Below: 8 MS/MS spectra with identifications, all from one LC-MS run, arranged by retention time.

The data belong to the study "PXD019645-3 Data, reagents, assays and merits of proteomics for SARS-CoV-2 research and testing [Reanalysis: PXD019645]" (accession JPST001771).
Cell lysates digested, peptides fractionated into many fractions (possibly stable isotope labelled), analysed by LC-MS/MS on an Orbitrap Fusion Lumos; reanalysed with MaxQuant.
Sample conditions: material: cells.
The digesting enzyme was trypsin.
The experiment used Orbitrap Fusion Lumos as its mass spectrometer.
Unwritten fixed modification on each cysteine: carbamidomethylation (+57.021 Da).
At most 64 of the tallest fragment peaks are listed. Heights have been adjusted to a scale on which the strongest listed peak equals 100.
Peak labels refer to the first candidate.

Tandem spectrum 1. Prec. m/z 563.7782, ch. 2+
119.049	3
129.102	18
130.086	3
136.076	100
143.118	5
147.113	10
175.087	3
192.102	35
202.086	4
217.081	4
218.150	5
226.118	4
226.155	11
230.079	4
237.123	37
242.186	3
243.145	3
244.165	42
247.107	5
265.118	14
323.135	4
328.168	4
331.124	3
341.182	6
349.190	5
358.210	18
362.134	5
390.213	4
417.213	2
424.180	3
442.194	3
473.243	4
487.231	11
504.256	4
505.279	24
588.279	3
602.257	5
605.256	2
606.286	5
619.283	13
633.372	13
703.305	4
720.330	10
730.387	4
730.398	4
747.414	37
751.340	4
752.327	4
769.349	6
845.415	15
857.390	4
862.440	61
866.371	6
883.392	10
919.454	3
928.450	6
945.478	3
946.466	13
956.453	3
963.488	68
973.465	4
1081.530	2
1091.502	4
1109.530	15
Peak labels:
147.113: y1
244.165: y2
358.210: y3
505.279: y4
633.372: y5
747.414: y6
862.440: y7
963.488: y8
265.118: b2
769.349: b6
883.392: b7
129.102: y1-H2O
130.086: y1-NH3
226.155: y2-H2O
341.182: y3-NH3
730.387: y6-NH3
845.415: y7-NH3
945.478: y8-H2O
946.466: y8-NH3
473.243: y8-H2O^2+
247.107: b2-H2O
362.134: b3-H2O
605.256: b5-NH3
751.340: b6-H2O
752.327: b6-NH3
866.371: b7-NH3
237.123: a2
217.081: internal TD
243.145: internal NK
331.124: internal TDN
390.213: internal NKF
504.256: internal NKFN
136.076: Imm-Y
Hits:
- YTDNKFNPK: 0.99
Modified residues: none
Formula: C51H75N13O16
Bonds covered: 8 of 8

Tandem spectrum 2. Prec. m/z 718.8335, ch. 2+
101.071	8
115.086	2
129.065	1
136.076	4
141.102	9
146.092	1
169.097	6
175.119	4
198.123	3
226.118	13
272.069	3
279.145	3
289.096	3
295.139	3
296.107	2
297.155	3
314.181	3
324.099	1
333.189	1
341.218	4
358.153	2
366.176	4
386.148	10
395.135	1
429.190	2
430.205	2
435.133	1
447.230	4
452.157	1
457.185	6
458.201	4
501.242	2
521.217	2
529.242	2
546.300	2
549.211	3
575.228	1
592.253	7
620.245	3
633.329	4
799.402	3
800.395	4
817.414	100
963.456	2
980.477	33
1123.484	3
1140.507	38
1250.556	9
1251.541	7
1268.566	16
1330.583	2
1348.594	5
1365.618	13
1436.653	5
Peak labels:
175.119: y1
333.189: y3
447.230: y4
546.300: y5
633.329: y6
817.414: y8
980.477: y9
1140.507: y10
1268.566: y11
1365.618: y12
169.097: b2
297.155: b3
457.185: b4
620.245: b5
430.205: y4-NH3
799.402: y8-H2O
800.395: y8-NH3
963.456: y9-NH3
1123.484: y10-NH3
1250.556: y11-H2O
1251.541: y11-NH3
1348.594: y12-NH3
279.145: b3-H2O
141.102: a2
429.190: a4
592.253: a5
1436.653: precursor
198.123: internal PQ-CO
226.118: internal PQ
289.096: internal QC
296.107: internal CY-CO
324.099: internal CY
386.148: internal PQC
452.157: internal QCY
549.211: internal PQCY
101.071: Imm-Q
136.076: Imm-Y
Hits:
- APQCYPSSVNSAR: 0.99
Modified residues: only the fixed ones
Formula: C59H93N19O21S
Bonds covered: 10 of 12

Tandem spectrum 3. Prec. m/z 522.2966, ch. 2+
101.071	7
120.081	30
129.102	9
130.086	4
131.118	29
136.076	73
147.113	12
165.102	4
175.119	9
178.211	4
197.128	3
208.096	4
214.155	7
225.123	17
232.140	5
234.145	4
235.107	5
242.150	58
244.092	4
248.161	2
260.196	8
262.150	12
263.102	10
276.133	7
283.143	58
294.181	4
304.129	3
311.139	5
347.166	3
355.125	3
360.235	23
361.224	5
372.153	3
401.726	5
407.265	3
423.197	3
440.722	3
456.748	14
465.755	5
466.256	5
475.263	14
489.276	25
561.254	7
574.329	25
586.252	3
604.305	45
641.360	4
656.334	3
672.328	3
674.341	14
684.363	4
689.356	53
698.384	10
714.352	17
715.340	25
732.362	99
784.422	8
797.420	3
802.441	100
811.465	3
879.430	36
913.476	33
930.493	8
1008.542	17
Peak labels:
147.113: y1
360.235: y3
475.263: y4
574.329: y5
689.356: y6
802.441: y7
401.726: y7^2+
930.493: y8
465.755: y8^2+
242.150: b2
129.102: y1-H2O
130.086: y1-NH3
672.328: y6-NH3
913.476: y8-NH3
456.748: y8-H2O^2+
225.123: b2-NH3
214.155: a2
101.071: Imm-Q
466.256: y8^2+ isotope
Hits:
- LQIDVDGRK: 0.99
Modified residues: none
Formula: C44H78N14O15
Bonds covered: 7 of 8

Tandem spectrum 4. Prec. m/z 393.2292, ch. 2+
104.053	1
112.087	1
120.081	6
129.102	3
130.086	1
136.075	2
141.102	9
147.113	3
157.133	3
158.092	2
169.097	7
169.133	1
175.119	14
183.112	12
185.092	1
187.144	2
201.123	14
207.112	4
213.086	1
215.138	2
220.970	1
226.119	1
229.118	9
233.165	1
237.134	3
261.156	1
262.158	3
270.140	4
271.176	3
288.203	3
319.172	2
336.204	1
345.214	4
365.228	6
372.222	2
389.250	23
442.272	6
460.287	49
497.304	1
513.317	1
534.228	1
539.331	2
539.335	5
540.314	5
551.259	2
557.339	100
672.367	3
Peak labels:
175.119: y1
288.203: y2
389.250: y3
460.287: y4
557.339: y5
672.367: y6
229.118: b2
158.092: y1-NH3
271.176: y2-NH3
372.222: y3-NH3
442.272: y4-H2O
539.331: y5-H2O
540.314: y5-NH3
201.123: a2
141.102: internal PA-CO
169.097: internal PA
185.092: internal DP-CO
187.144: internal TL-CO
213.086: internal DP
215.138: internal TL
112.087: Imm-R-NH3
Hits:
- LDPATLR: 0.99
Modified residues: none
Formula: C34H60N10O11
Bonds covered: 6 of 6

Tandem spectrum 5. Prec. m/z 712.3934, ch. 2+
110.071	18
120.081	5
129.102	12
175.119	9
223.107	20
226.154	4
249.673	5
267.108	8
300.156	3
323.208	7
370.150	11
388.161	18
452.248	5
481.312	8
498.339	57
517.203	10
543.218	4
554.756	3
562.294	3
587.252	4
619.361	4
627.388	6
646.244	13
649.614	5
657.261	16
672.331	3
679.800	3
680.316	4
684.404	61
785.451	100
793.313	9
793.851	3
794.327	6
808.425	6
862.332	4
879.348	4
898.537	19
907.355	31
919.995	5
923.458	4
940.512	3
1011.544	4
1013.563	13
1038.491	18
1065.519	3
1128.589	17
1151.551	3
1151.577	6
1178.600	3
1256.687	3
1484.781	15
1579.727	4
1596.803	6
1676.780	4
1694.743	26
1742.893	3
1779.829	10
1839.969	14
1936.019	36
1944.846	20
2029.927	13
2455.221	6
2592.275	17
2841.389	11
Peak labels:
940.512: y8
1011.544: y9
619.361: y11^2+
300.156: b3
1065.519: b10
1178.600: b11
129.102: y1-H2O
110.071: Imm-H
Hits:
- ADLLADHTEVIVK: 0.90
Modified residues: none
Formula: C63H106N16O21
Bonds covered: 6 of 12

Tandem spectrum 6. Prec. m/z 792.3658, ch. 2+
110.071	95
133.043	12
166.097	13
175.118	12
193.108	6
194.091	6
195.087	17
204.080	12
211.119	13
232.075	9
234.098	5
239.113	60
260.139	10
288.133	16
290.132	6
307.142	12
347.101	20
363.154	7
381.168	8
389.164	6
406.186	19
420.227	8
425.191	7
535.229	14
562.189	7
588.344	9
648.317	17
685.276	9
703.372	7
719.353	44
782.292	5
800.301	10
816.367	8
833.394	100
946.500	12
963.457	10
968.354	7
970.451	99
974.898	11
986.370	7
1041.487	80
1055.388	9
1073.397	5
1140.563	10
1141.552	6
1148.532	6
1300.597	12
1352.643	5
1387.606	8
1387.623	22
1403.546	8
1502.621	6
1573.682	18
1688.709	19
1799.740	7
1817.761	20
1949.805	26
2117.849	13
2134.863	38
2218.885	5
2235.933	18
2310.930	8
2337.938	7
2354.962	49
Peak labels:
307.142: y2
420.227: y3
946.500: y8
1352.643: y11
232.075: b2
347.101: b3
133.043: a1
204.080: a2
Hits:
- CADYQINGEIICK: 0.90
Modified residues: only the fixed ones
Formula: C66H106N18O23S2
Bonds covered: 5 of 12

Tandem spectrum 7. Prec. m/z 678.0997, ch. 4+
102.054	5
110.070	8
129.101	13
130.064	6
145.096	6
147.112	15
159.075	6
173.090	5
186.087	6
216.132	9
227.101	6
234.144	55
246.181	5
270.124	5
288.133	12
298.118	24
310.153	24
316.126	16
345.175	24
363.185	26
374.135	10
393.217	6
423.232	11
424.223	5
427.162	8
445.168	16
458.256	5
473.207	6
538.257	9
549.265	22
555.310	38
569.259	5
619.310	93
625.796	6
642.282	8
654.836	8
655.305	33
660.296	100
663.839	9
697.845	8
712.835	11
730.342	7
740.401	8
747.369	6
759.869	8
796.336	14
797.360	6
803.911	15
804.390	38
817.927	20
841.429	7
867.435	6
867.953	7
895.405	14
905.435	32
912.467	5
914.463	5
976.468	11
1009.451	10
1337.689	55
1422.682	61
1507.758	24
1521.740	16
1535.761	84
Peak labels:
147.112: y1
246.181: y2
393.217: y3
619.310: y5
747.369: y6
804.390: y7
905.435: y8
976.468: y9
173.090: b2
310.153: b3
423.232: b4
538.257: b5
796.336: b7
895.405: b8
1009.451: b9
655.305: b12^2+
1422.682: b13
1535.761: b14
817.927: b15^2+
129.101: y1-H2O
458.256: y4-CH4SO
555.310: y5-CH4SO
730.342: y6-NH3
759.869: b14-NH3^2+
145.096: a2
1507.758: a14
159.075: internal TG
186.087: internal GQ
227.101: internal PE
374.135: internal PEM(ox)
473.207: internal PEM(ox)V
102.054: Imm-E
110.070: Imm-H
Hits:
- TAHLDEEVNKGDILVVATGQPEM(ox)VK: 0.99
Modified residues: oxidation on M23
Formula: C116H193N31O41S
Bonds covered: 19 of 24

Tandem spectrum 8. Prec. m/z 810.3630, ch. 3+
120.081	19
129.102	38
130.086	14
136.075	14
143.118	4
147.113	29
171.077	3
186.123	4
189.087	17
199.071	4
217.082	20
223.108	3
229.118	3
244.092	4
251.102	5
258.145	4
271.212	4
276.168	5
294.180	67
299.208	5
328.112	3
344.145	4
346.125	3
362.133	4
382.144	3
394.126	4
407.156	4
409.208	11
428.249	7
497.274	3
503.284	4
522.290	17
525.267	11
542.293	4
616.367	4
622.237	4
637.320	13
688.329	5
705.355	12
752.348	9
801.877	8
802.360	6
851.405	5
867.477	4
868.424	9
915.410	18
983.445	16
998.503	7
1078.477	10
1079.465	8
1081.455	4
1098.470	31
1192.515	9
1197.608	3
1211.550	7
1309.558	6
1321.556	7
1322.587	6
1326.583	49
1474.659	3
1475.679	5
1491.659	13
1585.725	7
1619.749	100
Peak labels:
147.113: y1
503.284: y4
616.367: y5
867.477: y7
998.503: y8
1197.608: y10
1475.679: y12
217.082: b2
346.125: b3
129.102: y1-H2O
130.086: y1-NH3
258.145: y2-H2O
1585.725: y13-H2O
199.071: b2-H2O
328.112: b3-H2O
189.087: a2
382.144: internal SYM
407.156: internal QDY
136.075: Imm-Y
Hits:
- SEESYMVQDYAQMNHIQVEK: 0.90
Modified residues: none
Formula: C103H157N27O37S2
Bonds covered: 9 of 19